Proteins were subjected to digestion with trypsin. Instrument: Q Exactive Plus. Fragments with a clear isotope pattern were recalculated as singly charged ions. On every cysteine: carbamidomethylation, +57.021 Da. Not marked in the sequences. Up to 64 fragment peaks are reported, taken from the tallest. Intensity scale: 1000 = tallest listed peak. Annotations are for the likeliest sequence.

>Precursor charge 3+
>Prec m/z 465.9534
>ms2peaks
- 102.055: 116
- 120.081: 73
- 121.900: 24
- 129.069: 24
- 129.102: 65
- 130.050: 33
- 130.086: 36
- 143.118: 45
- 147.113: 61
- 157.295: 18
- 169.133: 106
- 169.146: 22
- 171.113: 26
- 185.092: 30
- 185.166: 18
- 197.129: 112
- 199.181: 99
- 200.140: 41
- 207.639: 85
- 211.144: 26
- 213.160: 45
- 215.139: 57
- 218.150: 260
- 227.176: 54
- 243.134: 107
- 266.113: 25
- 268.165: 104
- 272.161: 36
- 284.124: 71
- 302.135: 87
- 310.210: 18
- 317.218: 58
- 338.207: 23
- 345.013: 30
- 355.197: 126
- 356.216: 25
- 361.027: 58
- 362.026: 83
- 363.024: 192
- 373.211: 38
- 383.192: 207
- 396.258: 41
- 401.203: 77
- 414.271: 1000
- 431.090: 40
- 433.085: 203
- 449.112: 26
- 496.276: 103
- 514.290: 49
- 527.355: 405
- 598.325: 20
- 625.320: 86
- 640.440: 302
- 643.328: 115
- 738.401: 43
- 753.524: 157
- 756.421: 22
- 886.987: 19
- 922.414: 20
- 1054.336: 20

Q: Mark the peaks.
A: a1+ at 102.06; y1-H2O+ at 129.10; y1-NH3+ at 130.09; int(AV-CO) at 143.12; y1+ at 147.11; int(PV-CO) at 169.13; int(AV) at 171.11; int(VL-CO) at 185.17; int(PV) at 197.13; int(IL-CO) at 199.18; y2-H2O+ at 200.14; y4++ at 207.64; int(LP) at 211.14; int(VL) at 213.16; int(LE-CO) at 215.14; y2+ at 218.15; int(IL) at 227.18; int(LE) at 243.13; int(PVA) at 268.17; int(TAV) at 272.16; b3-H2O+ at 284.12; b3+ at 302.14; int(LPV) at 310.21; y3+ at 317.22; int(LEI-H2O) at 338.21; int(LEI) at 356.22; a4+ at 373.21; b4-H2O+ at 383.19; y4-H2O+ at 396.26; b4+ at 401.20; y4+ at 414.27; b5-H2O+ at 496.28; b5+ at 514.29; y5+ at 527.36; b6-H2O+ at 625.32; y6+ at 640.44; b6+ at 643.33; b7-H2O+ at 738.40; y7+ at 753.52

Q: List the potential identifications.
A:
1. ETAVLEILLPVAK (0.99)